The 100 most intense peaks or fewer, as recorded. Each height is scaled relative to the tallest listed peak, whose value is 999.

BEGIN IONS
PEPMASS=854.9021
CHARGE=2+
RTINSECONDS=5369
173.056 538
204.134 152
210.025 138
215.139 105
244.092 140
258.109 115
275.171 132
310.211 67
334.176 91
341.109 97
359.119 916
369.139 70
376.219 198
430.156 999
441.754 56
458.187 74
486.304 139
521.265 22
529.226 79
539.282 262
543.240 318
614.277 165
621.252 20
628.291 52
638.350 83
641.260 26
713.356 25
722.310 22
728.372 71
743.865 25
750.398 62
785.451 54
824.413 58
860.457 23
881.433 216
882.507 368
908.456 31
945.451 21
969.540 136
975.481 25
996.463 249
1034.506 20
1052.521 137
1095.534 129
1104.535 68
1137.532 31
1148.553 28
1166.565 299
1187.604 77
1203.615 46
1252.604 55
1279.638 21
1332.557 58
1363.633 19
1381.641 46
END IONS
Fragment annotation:
* 173.056 = b1
* 204.134 = y2
* 244.092 = b2
* 258.109 = int ADA
* 275.171 = y3
* 341.109 = b3-H2O
* 359.119 = b3
* 376.219 = y4
* 430.156 = b4
* 539.282 = y5
* 543.240 = b5
* 614.277 = b6
* 638.350 = y6
* 824.413 = y8
* 881.433 = y9
* 996.463 = y10
* 1095.534 = y11
* 1148.553 = y12-H2O
* 1166.565 = y12
Plausible peptides:
1. [+43.0058]-EADAIAVDGGEVYTAGK (confidence 0.90)
Modified residues: carbamylation on the N-terminus
Molecular formula: C72H113N19O29
Theoretical neutral mass: 1707.7952 Da
Precursor mass error: -3.2 ppm
Intensity explained: 68%
Bond coverage: 14 of 16
Precursor neutral mass: 1707.790 Da

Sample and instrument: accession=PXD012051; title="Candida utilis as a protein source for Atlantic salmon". The material is from Salmo salar. Conditions of this sample: material: blood plasma. Protease used: trypsin. The peptides were measured on Q Exactive.